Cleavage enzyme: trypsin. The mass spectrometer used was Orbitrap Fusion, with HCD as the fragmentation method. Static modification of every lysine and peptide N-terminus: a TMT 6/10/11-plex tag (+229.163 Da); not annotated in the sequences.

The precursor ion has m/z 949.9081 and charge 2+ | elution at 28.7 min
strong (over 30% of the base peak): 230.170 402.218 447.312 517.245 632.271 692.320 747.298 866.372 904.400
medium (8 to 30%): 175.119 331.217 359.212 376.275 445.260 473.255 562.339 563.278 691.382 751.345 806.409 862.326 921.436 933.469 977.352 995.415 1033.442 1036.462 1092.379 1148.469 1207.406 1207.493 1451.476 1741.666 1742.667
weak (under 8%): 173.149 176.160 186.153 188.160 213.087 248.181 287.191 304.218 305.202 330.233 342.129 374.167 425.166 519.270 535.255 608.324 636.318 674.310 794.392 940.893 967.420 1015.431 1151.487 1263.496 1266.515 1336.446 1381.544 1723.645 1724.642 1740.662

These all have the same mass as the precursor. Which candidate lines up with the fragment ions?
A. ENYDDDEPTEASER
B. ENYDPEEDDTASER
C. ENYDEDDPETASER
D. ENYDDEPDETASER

D, sequence ENYDDEPDETASER. Counting the matched b and y ions gives 11 for A, 8 for B, 12 for C and 14 for D.

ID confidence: 99%
Interpreted peaks: 175.119 y1; 230.170 intact tag; 331.217 a1; 342.129 DEP internal; 359.212 b1; 374.167 y3-NH3; 445.260 a2; 473.255 b2; 563.278 y5; 608.324 a3; 636.318 b3; 674.310 y6-H2O; 692.320 y6; 751.345 b4; 866.372 b5; 904.400 y8; 940.893 p-H2O²⁺; 967.420 a6; 995.415 b6; 1015.431 y9-H2O; 1033.442 y9; 1148.469 y10; 1207.493 b8; 1263.496 y11
Apparently also in the isolation window: GDDDDDDDDEDAK, charge 2, m/z 949.40; its peaks: 376.275 y1; 402.218 b2; 447.312 y2; 517.245 b3; 562.339 y3; 632.271 b4; 691.382 y4; 747.298 b5; 806.409 y5; 862.326 b6; 921.436 y6; 977.352 b7; 1036.462 y7; 1092.379 b8; 1151.487 y8; 1207.406 b9; 1266.515 y9; 1336.446 b10; 1381.544 y10; 1451.476 b11